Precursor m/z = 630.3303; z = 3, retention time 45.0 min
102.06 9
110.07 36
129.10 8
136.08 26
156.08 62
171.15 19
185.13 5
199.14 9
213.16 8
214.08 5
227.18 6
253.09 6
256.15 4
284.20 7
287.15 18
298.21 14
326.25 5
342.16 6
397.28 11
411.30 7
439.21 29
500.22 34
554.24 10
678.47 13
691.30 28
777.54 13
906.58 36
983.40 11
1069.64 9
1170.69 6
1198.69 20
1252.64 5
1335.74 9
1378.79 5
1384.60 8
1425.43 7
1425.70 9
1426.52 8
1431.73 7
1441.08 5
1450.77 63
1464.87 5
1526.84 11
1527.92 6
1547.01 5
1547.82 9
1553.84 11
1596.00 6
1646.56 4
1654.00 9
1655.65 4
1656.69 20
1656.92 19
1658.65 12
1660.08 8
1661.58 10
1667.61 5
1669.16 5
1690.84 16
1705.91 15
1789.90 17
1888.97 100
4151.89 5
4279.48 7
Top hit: VVLRPLVEYEHDPWH
How sure: 99%
Modified residues: none | Formula: C89H129N23O23 | Calculated mass: 1887.9632 Da | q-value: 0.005 | Precursor neutral mass: 1887.969 Da
Assignments: 156.08 = y(1), 342.16 = y(2), 439.21 = y(3), 554.24 = y(4), 691.30 = y(5), 983.40 = y(7), 1690.84 = y(13), 1789.90 = y(14), 199.14 = b(2), 678.47 = b(6), 777.54 = b(7), 906.58 = b(8), 1069.64 = b(9), 1198.69 = b(10), 1335.74 = b(11), 1450.77 = b(12), 1547.82 = b(13), 171.15 = a(2), 1170.69 = a(10), 1888.97 = precursor, 213.16 = internal VL, 253.09 = internal HD, 102.06 = Imm-E, 110.07 = Imm-H, 136.08 = Imm-Y

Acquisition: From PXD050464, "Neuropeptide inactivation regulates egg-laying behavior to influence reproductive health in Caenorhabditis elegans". The sample originates from Caenorhabditis elegans. Experimental condition: material: whole worms (adult hermaphrodites); time: day 2 adult; extract: acidified methanol, hexane delipidated, size-exclusion >700 Da, C18 desalted (endogenous peptides). Peptides analyzed as is, no protease digest. Instrument of acquisition: Q Exactive.